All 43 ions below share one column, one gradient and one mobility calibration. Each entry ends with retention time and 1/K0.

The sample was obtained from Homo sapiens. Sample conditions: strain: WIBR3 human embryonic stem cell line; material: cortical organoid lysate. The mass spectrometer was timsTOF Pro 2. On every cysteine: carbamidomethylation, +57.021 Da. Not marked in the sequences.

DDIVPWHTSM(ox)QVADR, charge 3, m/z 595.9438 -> 1/K0 0.793, RT 43.6 min
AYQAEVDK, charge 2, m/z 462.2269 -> 1/K0 0.756, RT 8.1 min
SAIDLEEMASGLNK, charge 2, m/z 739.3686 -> 1/K0 0.970, RT 58.7 min
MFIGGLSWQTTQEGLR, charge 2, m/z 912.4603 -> 1/K0 1.069, RT 66.7 min
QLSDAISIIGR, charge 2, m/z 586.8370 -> 1/K0 0.884, RT 54.0 min
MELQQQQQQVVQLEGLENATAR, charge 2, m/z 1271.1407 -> 1/K0 1.245, RT 58.4 min
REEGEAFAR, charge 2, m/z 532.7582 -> 1/K0 0.827, RT 6.9 min
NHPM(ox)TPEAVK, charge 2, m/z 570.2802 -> 1/K0 0.880, RT 4.1 min
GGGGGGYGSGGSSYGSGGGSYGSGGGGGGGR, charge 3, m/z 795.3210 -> 1/K0 0.973, RT 15.9 min
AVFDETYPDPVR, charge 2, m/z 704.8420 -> 1/K0 0.937, RT 48.5 min
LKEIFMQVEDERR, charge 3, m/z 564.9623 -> 1/K0 0.796, RT 38.0 min
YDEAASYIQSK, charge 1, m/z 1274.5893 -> 1/K0 1.531, RT 25.8 min
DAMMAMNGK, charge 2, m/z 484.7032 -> 1/K0 0.782, RT 19.6 min
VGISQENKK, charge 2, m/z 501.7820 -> 1/K0 0.842, RT 3.6 min
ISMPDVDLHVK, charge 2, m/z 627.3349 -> 1/K0 0.939, RT 48.1 min
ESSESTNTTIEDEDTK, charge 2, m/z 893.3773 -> 1/K0 1.021, RT 14.8 min
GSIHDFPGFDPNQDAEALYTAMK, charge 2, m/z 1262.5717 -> 1/K0 1.245, RT 72.8 min
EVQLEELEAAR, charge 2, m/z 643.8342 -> 1/K0 0.885, RT 43.7 min
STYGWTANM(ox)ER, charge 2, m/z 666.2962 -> 1/K0 0.917, RT 22.9 min
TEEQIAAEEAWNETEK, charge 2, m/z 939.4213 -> 1/K0 1.027, RT 43.9 min
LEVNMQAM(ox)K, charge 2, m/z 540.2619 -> 1/K0 0.832, RT 21.0 min
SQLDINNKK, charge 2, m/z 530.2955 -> 1/K0 0.846, RT 6.1 min
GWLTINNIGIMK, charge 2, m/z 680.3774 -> 1/K0 0.947, RT 69.6 min
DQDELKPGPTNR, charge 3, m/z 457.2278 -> 1/K0 0.691, RT 11.1 min
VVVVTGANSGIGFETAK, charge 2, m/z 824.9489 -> 1/K0 1.023, RT 48.2 min
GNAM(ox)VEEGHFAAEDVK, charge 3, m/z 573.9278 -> 1/K0 0.824, RT 23.6 min
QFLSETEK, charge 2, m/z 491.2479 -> 1/K0 0.836, RT 17.6 min
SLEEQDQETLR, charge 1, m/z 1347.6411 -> 1/K0 1.536, RT 20.9 min
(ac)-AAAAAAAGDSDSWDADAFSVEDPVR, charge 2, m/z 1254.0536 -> 1/K0 1.301, RT 75.4 min
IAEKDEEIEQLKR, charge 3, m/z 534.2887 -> 1/K0 0.810, RT 19.3 min
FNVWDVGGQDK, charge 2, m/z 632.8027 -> 1/K0 0.875, RT 50.3 min
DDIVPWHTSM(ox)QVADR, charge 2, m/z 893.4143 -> 1/K0 1.053, RT 43.5 min
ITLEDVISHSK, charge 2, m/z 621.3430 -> 1/K0 0.925, RT 48.0 min
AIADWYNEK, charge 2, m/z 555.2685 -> 1/K0 0.848, RT 36.6 min
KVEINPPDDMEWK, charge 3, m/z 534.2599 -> 1/K0 0.719, RT 45.2 min
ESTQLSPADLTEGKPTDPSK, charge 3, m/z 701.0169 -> 1/K0 0.882, RT 36.9 min
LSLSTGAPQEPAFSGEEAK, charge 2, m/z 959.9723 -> 1/K0 1.088, RT 47.7 min
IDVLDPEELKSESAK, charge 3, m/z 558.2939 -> 1/K0 0.831, RT 46.2 min
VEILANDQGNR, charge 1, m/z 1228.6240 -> 1/K0 1.510, RT 19.9 min
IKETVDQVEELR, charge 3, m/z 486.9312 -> 1/K0 0.759, RT 31.5 min
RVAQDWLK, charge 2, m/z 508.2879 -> 1/K0 0.843, RT 21.7 min
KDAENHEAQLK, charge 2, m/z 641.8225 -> 1/K0 0.875, RT 1.0 min
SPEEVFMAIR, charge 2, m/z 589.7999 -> 1/K0 0.857, RT 54.0 min